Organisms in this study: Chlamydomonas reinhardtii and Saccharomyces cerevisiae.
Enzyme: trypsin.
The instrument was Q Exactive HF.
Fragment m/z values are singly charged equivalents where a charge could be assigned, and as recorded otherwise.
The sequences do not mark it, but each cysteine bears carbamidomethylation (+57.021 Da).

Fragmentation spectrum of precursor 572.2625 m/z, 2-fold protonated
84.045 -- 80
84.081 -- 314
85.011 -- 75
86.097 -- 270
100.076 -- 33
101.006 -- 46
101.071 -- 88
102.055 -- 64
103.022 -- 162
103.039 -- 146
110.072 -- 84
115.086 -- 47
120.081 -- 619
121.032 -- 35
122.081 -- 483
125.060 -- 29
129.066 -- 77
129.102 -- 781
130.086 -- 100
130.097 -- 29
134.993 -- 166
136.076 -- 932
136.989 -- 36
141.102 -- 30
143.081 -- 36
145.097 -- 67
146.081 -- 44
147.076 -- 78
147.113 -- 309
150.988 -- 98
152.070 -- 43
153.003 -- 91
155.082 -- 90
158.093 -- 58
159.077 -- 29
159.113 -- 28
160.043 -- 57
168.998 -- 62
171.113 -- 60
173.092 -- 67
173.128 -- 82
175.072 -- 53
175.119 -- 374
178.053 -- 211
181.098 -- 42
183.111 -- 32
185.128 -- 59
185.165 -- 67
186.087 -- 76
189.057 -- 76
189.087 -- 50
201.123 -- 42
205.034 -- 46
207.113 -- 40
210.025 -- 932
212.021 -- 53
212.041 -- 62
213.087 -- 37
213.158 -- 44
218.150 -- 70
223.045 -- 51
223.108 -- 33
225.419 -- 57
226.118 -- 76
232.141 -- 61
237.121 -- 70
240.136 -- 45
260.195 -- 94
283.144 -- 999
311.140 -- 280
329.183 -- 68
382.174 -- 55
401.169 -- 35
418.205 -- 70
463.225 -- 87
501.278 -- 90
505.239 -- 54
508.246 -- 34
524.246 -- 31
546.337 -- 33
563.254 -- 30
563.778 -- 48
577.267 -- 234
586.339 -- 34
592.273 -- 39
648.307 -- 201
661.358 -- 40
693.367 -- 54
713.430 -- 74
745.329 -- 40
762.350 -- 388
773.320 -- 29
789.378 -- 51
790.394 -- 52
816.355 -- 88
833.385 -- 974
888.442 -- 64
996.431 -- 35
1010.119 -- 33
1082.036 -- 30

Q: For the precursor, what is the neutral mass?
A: Using (m/z − 1.00728) × 2, the mass is 1142.510 Da.

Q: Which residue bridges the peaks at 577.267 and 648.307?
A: gap=71.040; residue=alanine (A); residue mass=71.037

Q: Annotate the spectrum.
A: y1 175.119, y4 463.225, y5 577.267, y6 648.307, y7 762.350, y8 833.385, b2 311.140, b3 382.174, y1-NH3 158.093, y7-NH3 745.329, y8-NH3 816.355, a2 283.144, p-H2O++ 563.254, int AN 186.087, immonium F 120.081, immonium Y 136.076

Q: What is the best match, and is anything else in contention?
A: FYANANSNSR (prob. 99%)

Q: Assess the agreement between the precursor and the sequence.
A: Using the theoretical m/z of 572.2625, one obtains an error of 0.0 ppm.

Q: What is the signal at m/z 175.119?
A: What appears at m/z 175.119 is y1, namely the last residue (R), charge 1+.